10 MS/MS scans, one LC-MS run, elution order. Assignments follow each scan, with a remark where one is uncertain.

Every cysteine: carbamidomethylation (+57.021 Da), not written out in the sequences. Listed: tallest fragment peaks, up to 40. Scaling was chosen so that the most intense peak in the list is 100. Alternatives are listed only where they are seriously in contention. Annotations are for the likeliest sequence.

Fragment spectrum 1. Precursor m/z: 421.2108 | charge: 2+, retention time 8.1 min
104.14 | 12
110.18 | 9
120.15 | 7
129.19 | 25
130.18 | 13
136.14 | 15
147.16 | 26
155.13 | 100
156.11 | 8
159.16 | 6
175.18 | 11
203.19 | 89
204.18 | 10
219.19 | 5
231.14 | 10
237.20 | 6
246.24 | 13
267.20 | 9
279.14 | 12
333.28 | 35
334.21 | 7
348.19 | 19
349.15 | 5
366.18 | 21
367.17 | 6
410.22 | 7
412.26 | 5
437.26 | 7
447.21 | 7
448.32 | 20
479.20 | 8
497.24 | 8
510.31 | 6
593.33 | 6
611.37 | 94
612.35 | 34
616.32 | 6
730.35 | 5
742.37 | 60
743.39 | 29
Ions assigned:
  147.16 y1 +K
  246.24 y2 +V
  333.28 y3 +S
  448.32 y4 +D
  611.37 y5 +Y
  742.37 y6 +M
  231.14 b2 +VM
  129.19 y1-H2O
  593.33 y5-H2O
  203.19 a2
  366.18 a3
  412.26 precursor-H2O²⁺
  104.14 imm. M
  136.14 imm. Y
  612.35 y5 iso1
  743.39 y6 iso1
Candidate sequences:
- VMYDSVK, 99%

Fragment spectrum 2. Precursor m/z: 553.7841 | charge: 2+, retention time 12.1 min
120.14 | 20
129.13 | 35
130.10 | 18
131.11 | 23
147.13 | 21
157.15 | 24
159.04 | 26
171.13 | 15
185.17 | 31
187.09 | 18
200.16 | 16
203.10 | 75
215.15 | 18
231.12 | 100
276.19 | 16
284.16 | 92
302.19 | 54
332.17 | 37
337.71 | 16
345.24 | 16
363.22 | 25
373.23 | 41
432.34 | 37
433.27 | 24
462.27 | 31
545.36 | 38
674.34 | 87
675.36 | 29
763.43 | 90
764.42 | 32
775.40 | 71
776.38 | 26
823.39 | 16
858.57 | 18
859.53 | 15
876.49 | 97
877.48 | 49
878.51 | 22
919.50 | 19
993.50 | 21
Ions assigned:
  147.13 y1 +K
  276.19 y2 +E
  363.22 y3 +S
  763.43 y7
  876.49 y8 +I
  231.12 b2 +TE
  129.13 y1-H2O
  858.57 y8-H2O
  203.10 a2
  373.23 a4 or y7-H2O²⁺
  764.42 y7 iso1
  877.48 y8 iso1
Candidate sequences:
- TEIGTLESEK, 99%

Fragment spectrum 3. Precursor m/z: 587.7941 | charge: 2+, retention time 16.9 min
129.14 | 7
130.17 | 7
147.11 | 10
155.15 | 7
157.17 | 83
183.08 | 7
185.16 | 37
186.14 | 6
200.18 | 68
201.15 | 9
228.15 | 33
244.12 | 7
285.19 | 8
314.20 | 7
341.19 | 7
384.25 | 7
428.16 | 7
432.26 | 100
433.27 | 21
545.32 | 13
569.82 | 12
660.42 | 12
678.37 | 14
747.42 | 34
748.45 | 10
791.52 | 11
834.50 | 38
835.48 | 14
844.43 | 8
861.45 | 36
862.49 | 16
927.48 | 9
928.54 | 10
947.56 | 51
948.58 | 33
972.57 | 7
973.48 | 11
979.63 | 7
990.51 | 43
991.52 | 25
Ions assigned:
  147.11 y1 +K
  432.26 y4 +PGM
  545.32 y5 +I
  660.42 y6 +D
  747.42 y7 +S
  861.45 y8 +N
  990.51 y9 +E
  185.16 b2 +AL
  314.20 b3 +E
  428.16 b4 +N
  129.14 y1-H2O
  130.17 y1-NH3
  844.43 y8-NH3
  972.57 y9-H2O
  973.48 y9-NH3
  157.17 a2
  433.27 y4 iso1
  748.45 y7 iso1
  862.49 y8 iso1
  991.52 y9 iso1
Candidate sequences:
- ALENSDIPGMK, 99%

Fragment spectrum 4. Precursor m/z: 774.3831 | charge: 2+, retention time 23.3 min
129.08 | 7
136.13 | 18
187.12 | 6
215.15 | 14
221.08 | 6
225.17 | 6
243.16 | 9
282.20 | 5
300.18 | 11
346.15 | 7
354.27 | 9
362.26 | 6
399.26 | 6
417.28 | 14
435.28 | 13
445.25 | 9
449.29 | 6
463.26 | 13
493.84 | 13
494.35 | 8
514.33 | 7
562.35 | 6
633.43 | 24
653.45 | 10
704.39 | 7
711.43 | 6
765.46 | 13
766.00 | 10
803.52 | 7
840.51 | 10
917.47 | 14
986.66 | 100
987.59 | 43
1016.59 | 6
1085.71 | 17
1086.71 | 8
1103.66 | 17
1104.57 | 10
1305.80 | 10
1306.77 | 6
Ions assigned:
  362.26 y4
  704.39 y7 +NID
  803.52 y8 +V
  917.47 y9 +N
  1016.59 y10 +V
  1103.66 y11 +S
  346.15 b3 +ETD
  445.25 b4 +V
  129.08 y1-H2O
  187.12 y2-NH3
  1085.71 y11-H2O
  514.33 b5-H2O
  417.28 a4
  765.46 precursor-H2O²⁺
  1086.71 y11-H2O iso1
  1104.57 y11 iso1
Candidate sequences:
- ETDVSVNVNIDGTGK, 99%

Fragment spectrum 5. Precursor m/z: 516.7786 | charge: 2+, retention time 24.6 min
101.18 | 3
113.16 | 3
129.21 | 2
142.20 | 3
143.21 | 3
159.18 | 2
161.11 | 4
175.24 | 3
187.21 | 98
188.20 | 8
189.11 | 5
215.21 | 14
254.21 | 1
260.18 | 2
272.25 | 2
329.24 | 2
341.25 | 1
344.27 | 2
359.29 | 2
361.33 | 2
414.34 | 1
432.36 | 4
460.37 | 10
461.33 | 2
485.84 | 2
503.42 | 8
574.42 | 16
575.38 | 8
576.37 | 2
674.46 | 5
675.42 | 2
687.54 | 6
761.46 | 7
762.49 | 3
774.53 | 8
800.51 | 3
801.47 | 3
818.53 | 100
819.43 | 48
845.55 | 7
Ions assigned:
  175.24 y1 +R
  361.33 y2 +W
  460.37 y3 +V
  575.38 y4 +D
  674.46 y5 +V
  761.46 y6 +S
  818.53 y7 +G
  215.21 b2 +TI
  272.25 b3 +G
  359.29 b4 +S
  344.27 y2-NH3
  800.51 y7-H2O
  254.21 b3-H2O
  341.25 b4-H2O
  187.21 a2
  159.18 imm. W
  461.33 y3 iso1
  576.37 y4 iso1
  675.42 y5 iso1
  762.49 y6 iso1
  819.43 y7 iso1
Candidate sequences:
- TIGSVDVWR, 99%

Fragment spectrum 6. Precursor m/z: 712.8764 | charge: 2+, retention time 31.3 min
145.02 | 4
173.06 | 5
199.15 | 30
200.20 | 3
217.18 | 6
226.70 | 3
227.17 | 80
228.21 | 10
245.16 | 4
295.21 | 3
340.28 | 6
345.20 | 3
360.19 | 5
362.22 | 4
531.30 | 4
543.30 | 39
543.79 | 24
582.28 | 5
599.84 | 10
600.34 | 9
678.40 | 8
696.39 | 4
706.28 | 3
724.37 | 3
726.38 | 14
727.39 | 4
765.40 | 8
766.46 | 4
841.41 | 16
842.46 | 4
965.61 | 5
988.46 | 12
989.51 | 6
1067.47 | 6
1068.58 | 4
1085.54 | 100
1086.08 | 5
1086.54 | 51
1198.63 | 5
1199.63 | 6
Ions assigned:
  362.22 y3 +SQK
  582.28 y5 +GY
  726.38 y7 +GS
  841.41 y8 +D
  988.46 y9 +F
  1085.54 y10 +P
  543.30 y10²⁺
  1198.63 y11 +I
  599.84 y11²⁺
  227.17 b2 +IL
  340.28 b3 +I
  345.20 y3-NH3
  1067.47 y10-H2O
  199.15 a2
  727.39 y7 iso1
  842.46 y8 iso1
  989.51 y9 iso1
Candidate sequences:
- ILIPFDGSGYSQK, 99%

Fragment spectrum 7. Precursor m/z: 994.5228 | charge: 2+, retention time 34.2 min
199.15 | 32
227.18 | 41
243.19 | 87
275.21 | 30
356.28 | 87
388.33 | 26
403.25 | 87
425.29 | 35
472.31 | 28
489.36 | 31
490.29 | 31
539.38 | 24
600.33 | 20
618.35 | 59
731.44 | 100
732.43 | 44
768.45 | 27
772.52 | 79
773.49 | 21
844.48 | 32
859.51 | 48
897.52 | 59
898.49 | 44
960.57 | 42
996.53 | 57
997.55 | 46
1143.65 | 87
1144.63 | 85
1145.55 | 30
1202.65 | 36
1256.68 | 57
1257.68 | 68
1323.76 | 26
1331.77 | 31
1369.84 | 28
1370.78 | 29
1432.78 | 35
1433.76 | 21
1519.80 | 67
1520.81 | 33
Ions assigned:
  275.21 y2 +QK
  388.33 y3 +L
  489.36 y4 +T
  772.52 y6 +PW
  859.51 y7 +S
  960.57 y8 +T
  1202.65 y10 +NQ
  1331.77 y11 +E
  1432.78 y12 +T
  1519.80 y13 +S
  243.19 b2 +IE
  356.28 b3 +I
  472.31 y4-NH3
  539.38 b5-NH3
  768.45 b7-H2O
  773.49 y6 iso1
  1433.76 y12 iso1
  1520.81 y13 iso1
Candidate sequences:
- IEILSTENQTSPWTLQK, 99%

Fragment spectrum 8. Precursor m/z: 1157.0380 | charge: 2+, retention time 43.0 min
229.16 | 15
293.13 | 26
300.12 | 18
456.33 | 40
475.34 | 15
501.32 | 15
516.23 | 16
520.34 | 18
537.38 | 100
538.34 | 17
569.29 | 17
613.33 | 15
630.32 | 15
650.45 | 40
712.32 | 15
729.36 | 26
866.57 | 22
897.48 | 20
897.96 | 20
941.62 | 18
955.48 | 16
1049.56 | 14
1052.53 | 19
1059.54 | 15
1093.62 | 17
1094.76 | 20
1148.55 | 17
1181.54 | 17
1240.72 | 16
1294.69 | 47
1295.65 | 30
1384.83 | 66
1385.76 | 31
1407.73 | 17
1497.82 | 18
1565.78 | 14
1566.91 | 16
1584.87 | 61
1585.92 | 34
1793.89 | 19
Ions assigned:
  475.34 y4
  1052.53 y9
  1181.54 y10 +E
  1294.69 y11 +L
  1407.73 y12 +I
  1565.78 y14 +GT
  1793.89 y16 +PM
  897.48 y16²⁺
  293.13 b2 +YE
  520.34 b4 +IN
  1295.65 y11 iso1
  1566.91 y14 iso1
Candidate sequences:
- YEINPMGTILESDDMETINK, 90%

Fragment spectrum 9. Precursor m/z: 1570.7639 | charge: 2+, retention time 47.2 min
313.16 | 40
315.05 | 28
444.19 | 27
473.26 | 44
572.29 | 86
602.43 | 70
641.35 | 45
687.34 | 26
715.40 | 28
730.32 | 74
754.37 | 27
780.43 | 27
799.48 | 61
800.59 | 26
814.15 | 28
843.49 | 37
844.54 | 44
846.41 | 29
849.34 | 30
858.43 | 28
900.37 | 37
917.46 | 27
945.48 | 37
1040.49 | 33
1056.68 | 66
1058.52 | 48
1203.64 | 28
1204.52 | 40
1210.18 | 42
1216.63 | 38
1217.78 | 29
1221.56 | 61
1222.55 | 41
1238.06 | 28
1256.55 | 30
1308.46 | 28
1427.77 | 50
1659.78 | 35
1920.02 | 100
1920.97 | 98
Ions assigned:
  473.26 y4
  572.29 y5 +V
  799.48 y7 +NL
  1056.68 y10 +GSI
  1659.78 y15
  1920.02 y17 +PY
  1427.77 y25²⁺
  730.32 b7
  858.43 b8 +Q
  945.48 b9 +S
  1058.52 b10 +L
  1221.56 b11 +Y
  1040.49 b10-H2O
  1203.64 b11-H2O
  1204.52 b11-NH3
  917.46 a9
  800.59 y7 iso1
  1222.55 b11 iso1
  1920.97 y17 iso1
Candidate sequences:
- ATNPCGEQSLYPYESCNLGSINLVNLVK, 90%

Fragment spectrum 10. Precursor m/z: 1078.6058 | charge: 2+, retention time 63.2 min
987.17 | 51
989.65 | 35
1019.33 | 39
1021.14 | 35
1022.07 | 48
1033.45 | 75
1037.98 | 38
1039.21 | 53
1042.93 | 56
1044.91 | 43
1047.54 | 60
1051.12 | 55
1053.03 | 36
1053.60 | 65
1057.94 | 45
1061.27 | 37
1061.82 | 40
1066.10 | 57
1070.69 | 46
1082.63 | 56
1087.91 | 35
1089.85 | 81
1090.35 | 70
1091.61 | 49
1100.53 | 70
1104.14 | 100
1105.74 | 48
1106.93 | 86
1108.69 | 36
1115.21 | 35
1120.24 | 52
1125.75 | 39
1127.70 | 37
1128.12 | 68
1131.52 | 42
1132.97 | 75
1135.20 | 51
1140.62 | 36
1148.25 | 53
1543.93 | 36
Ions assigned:
  1543.93 y17
  1022.07 y22²⁺
Candidate sequences:
- IPAMTVGGTGDVLSGLVAGLLSK, 60%

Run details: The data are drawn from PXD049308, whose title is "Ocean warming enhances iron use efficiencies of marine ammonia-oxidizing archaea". Species of origin: Nitrosopumilus maritimus SCM1. Experimental condition: strain: SCM1; material: whole cells; medium: trace metal clean medium with 1 mM ammonia. Digest: trypsin. Instrument for these spectra: Orbitrap Fusion. Fragment m/z values are accurate only to about 0.5.